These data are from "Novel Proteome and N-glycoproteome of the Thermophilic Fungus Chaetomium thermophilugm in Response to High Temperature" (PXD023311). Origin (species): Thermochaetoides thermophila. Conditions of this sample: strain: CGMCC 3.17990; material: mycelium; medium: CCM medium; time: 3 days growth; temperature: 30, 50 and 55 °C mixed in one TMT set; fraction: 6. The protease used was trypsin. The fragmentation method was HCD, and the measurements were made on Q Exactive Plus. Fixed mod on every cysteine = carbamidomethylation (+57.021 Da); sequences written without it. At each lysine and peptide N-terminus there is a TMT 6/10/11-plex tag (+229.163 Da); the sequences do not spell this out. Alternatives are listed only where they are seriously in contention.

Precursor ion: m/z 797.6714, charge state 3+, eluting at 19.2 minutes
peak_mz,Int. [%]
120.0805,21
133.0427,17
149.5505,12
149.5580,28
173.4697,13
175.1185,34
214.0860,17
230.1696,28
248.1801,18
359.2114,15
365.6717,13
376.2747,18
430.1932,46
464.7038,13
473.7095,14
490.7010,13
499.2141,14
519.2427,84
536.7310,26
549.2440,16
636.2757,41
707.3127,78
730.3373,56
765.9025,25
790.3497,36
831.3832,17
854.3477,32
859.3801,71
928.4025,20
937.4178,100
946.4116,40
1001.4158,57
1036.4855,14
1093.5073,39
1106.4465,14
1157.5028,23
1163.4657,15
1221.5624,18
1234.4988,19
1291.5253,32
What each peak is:
175.12,y1
549.24,y4
636.28,y5
707.31,y6
854.35,y7
1001.42,y8
1157.50,y10
359.21,b1
519.24,b2
730.34,b4
859.38,b5
946.41,b6
1106.45,b7
1163.47,b8
1234.50,b9
1291.53,b10
790.35,y7-CH4SO
937.42,y8-CH4SO
1036.49,y9-CH4SO
1093.51,y10-CH4SO
1221.56,y12-CH4SO
928.40,b6-H2O
831.38,a5
120.08,Imm-F
133.04,Imm-C(cam)
230.17,whole tag
Rank 1: ECPNESCGAGVFM(+15.99)ASMQDR [very high]
Mass error: -1.6 ppm
Share of listed intensity explained: 78%
Backbone bonds with an ion: 15 of 18
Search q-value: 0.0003
Species: Chaetomium thermophilum
Residues whose order the peaks leave open: P3-N4, M16-D18